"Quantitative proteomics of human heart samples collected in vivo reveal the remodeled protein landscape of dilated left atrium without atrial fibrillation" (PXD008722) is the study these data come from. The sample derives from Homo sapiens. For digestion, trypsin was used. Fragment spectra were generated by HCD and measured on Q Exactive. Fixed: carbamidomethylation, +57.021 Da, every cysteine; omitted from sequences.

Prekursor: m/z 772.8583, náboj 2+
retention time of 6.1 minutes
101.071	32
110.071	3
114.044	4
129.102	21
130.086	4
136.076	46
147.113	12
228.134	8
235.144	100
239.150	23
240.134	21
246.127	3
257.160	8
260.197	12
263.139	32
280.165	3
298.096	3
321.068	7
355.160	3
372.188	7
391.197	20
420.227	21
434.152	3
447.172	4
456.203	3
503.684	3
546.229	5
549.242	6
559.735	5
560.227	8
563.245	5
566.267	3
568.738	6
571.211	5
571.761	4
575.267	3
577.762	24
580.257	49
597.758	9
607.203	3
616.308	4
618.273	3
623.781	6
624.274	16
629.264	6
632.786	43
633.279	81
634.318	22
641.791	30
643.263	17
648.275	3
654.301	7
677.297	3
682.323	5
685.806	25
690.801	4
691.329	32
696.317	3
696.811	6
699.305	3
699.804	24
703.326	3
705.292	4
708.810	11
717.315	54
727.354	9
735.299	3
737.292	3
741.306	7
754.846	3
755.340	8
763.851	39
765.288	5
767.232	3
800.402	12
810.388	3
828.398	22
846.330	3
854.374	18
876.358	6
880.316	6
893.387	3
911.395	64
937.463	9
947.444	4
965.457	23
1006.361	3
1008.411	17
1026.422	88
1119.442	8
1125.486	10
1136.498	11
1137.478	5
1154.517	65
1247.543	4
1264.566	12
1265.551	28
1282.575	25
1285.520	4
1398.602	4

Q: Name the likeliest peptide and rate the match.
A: YVQKDGHHCCLK (confidence 99%)

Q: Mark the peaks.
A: imm. Q 101.071 | imm. H 110.071 | y1-H2O 129.102 | y1-NH3 130.086 | imm. Y 136.076 | y1 147.113 | internal VQ 228.134 | a2 235.144 | internal QK 257.160 | y2 260.197 | b2 263.139 | internal HC 298.096 | internal CC 321.068 | internal QKD 372.188 | b3 391.197 | y3 420.227 | internal CCL 434.152 | internal DGHH 447.172 | y7^2 456.203 | b9^2 563.245 | internal HCCL 571.211 | y9^2 577.762 | y4 580.257 | b5-H2O 616.308 | y10-H2O^2 632.786 | y10-NH3^2 633.279 | b5 634.318 | y10^2 641.791 | b10^2 643.263 | y11-H2O^2 682.323 | b11-H2O^2 690.801 | b11^2 699.804 | y5 717.315 | precursor-H2O^2 763.851 | a7 800.402 | b7-H2O 810.388 | b7 828.398 | y6 854.374 | y7 911.395 | a8 937.463 | b8-H2O 947.444 | b8 965.457 | y8-H2O 1008.411 | y8 1026.422 | b9 1125.486 | y9-H2O 1136.498 | y9 1154.517 | y10-H2O 1264.566 | y10-NH3 1265.551 | y10 1282.575 | b10 1285.520 | b11 1398.602